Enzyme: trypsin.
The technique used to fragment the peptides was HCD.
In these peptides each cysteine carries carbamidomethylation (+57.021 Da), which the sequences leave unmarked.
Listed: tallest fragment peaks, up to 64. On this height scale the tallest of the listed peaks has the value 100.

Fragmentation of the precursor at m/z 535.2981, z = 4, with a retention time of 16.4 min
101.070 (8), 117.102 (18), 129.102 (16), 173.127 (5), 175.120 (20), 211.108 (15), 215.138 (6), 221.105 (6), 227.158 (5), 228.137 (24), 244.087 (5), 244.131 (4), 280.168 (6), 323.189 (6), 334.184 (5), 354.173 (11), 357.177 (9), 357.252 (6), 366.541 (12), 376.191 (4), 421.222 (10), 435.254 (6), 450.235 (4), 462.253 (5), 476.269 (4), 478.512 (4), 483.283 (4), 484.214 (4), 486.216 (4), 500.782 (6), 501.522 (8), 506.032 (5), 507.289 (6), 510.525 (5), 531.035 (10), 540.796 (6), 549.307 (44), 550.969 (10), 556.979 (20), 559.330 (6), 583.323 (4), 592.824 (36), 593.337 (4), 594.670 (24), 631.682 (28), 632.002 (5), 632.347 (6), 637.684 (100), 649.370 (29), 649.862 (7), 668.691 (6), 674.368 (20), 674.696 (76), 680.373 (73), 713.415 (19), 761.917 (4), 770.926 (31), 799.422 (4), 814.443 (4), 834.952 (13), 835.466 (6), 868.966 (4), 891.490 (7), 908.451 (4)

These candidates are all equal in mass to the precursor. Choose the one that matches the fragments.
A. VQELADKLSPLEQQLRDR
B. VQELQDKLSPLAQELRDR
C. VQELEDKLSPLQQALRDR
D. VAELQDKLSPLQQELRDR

Pick B, VQELQDKLSPLAQELRDR. The b and y ions that match come to 12 for A, 20 for B, 11 for C and 5 for D.

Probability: 99%
Peaks accounted for: 101.070: Imm-Q, 175.120: y1, 211.108: b2-NH3, 228.137: b2, 244.131: internal DK, 280.168: y4²⁺, 334.184: y8³⁺, 357.177: b3, 366.541: y9³⁺, 421.222: b7²⁺, 478.512: y16⁴⁺, 500.782: y8²⁺, 510.525: y17⁴⁺, 531.035: prec-NH3⁴⁺, 540.796: y9-NH3²⁺, 549.307: y9²⁺, 556.979: y14³⁺, 559.330: y4, 592.824: y10²⁺, 594.670: y15³⁺, 637.684: y16³⁺, 649.370: y11²⁺, 680.373: y17³⁺, 713.415: y12²⁺, 761.917: y13-H2O²⁺, 770.926: y13²⁺, 834.952: y14²⁺, 891.490: y15²⁺